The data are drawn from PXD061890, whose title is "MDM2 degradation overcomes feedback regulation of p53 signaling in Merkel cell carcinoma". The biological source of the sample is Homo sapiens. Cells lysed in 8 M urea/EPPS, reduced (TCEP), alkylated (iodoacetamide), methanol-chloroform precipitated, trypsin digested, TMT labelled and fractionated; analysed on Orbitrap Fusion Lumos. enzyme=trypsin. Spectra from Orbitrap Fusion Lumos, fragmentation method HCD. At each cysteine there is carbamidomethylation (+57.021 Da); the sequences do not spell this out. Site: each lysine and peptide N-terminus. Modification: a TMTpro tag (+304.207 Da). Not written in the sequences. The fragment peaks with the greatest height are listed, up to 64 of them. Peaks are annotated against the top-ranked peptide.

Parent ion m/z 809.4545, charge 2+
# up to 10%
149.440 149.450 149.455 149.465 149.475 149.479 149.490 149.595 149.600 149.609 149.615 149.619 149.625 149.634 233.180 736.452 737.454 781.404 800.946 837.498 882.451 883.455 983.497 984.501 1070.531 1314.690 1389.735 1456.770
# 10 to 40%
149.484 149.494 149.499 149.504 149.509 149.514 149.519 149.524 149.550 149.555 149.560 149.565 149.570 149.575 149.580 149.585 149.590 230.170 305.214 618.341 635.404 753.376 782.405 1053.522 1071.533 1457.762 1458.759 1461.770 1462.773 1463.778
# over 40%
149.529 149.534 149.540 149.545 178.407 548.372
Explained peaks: 548.372 y2 +PK, 635.404 y3 +S, 736.452 y4 +T, 837.498 y5 +T, 618.341 b3 +PSE, 781.404 b4 +Y, 882.451 b5 +T, 983.497 b6 +T, 1070.531 b7 +S, 305.214 tag ion, 883.455 b5 iso1
Peptide call: PSEYTTSPK
Assignment confidence: leaning